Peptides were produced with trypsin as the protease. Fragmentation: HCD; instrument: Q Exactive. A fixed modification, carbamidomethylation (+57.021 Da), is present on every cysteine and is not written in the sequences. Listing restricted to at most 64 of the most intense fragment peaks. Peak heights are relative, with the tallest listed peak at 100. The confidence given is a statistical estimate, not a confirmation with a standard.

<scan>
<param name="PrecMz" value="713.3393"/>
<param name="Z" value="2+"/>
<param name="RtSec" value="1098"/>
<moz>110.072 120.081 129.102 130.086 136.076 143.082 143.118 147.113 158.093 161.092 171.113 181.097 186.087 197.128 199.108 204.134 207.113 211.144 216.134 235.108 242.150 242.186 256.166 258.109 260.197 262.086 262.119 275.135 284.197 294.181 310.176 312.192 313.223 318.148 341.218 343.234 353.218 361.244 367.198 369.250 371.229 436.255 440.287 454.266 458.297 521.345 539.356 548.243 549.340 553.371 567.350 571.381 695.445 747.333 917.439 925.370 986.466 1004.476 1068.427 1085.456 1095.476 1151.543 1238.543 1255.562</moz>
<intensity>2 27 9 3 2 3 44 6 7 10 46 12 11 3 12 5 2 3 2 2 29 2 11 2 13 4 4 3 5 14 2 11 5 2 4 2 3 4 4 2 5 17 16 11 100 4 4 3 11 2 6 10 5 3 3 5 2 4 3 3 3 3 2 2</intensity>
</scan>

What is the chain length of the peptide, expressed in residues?
Number of residues: 14.

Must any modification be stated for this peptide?
Yes. Mods: oxidation on M5.

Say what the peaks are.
{"120.081": "Imm-F", "143.082": "y2-18", "143.118": "a2", "161.092": "y2", "171.113": "b2", "242.150": "b3", "258.109": "y3-17", "275.135": "y3", "313.223": "a4", "318.148": "AVM(+15.99) internal", "341.218": "b4", "917.439": "b9", "986.466": "b10-18", "1004.476": "b10", "1068.427": "y10-17", "1085.456": "y10", "1151.543": "b11", "1238.543": "y12-17", "1255.562": "y12"}

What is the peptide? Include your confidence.
* AVAVM(+15.99)DKADSFNAA | 0.99